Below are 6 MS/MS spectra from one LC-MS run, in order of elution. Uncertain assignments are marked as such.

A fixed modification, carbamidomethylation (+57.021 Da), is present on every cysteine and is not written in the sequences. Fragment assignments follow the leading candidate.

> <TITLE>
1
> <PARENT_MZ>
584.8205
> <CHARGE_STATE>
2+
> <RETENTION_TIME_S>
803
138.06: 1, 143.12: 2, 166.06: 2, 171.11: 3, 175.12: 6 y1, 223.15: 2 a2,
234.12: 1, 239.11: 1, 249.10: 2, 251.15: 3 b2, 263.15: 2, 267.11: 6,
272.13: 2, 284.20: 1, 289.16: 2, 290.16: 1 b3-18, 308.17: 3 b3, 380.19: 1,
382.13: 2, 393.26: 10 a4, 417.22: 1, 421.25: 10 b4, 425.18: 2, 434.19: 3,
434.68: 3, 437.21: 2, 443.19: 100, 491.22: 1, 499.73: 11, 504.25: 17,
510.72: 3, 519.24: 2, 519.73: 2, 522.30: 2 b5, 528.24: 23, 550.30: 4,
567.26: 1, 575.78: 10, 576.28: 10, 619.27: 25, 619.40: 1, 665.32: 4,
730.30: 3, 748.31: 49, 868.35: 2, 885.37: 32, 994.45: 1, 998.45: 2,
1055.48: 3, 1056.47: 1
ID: IHGLTETIER
Confidence in the match: 65%
Precursor neutral mass: 1167.626 Da

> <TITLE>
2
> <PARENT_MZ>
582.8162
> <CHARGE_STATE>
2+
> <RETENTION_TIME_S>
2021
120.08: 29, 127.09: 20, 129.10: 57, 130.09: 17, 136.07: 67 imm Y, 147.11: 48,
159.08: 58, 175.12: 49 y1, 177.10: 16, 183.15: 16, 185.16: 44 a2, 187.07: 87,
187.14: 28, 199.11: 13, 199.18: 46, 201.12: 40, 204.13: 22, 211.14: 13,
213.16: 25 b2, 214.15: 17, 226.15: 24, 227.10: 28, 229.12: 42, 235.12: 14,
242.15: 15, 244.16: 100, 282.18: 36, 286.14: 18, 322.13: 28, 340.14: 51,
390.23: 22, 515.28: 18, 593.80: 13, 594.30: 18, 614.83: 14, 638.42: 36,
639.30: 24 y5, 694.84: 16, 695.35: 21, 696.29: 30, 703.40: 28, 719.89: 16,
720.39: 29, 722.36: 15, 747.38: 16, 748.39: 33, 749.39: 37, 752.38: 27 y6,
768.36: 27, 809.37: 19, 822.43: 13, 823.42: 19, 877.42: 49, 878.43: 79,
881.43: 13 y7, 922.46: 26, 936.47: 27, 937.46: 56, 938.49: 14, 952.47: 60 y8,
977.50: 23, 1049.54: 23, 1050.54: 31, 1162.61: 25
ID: VLAELYVSDR
Confidence in the match: 85%
Modified residues: none; Formula: C52H85N13O17; Calculated mass: 1163.6186 Da; Source protein: Asparagine--tRNA ligase, cytoplasmic (NARS1, O43776); Species: Homo sapiens; Precursor neutral mass: 1163.618 Da; Order taken from the database: V1-L2, Y6-D9

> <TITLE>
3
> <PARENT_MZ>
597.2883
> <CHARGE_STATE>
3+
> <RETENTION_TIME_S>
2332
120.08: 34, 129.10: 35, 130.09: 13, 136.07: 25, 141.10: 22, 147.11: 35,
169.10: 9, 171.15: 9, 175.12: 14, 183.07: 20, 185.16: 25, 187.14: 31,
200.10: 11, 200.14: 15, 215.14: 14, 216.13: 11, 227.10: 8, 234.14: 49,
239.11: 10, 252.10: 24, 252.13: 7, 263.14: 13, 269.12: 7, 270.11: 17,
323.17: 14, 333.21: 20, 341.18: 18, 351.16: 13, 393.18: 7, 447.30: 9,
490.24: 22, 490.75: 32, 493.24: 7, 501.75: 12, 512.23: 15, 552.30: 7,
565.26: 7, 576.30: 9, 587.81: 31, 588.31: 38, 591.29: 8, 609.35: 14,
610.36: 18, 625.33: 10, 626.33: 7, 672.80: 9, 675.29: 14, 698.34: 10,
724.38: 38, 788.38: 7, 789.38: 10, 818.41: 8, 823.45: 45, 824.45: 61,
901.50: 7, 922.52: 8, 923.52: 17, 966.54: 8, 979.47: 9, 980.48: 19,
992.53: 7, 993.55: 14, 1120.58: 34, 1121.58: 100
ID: unassigned
Precursor neutral mass: 1788.843 Da

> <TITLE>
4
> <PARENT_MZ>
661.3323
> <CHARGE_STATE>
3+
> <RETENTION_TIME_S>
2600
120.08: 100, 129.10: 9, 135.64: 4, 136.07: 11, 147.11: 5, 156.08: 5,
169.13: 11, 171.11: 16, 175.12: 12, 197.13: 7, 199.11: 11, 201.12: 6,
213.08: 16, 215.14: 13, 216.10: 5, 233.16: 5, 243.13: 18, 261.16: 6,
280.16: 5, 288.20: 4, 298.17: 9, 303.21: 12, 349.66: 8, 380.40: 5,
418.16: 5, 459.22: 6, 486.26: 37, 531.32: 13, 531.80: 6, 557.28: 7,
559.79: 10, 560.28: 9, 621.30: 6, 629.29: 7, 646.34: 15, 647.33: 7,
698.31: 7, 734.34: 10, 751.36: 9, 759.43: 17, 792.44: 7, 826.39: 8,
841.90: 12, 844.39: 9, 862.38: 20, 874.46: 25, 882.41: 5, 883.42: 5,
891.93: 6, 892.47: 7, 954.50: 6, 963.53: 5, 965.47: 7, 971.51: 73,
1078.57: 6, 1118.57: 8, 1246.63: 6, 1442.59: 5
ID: no confident match
Precursor neutral mass: 1980.975 Da

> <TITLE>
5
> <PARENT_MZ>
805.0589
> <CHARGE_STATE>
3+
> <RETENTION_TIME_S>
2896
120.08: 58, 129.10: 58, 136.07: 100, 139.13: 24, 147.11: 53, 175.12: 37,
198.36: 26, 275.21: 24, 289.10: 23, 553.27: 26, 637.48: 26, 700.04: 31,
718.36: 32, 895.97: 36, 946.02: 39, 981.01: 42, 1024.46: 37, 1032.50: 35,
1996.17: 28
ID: unknown
Precursor neutral mass: 2412.155 Da

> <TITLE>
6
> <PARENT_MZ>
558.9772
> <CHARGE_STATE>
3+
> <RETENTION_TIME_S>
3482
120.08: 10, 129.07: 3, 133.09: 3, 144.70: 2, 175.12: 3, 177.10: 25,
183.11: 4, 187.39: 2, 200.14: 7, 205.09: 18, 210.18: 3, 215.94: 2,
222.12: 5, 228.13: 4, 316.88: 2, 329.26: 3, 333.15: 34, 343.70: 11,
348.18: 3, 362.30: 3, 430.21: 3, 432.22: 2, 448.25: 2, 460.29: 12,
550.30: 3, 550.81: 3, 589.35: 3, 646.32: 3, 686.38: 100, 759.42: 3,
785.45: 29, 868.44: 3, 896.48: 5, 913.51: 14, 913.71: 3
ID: unknown
Precursor neutral mass: 1673.910 Da

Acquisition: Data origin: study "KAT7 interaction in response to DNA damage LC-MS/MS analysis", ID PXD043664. Source organism: Homo sapiens. Recorded for this sample: strain: HCT116; material: cells, KAT7 immunoprecipitate; extract: anti-KAT7 immunoprecipitation. Protease: trypsin. Setup: Orbitrap Exploris 480, HCD.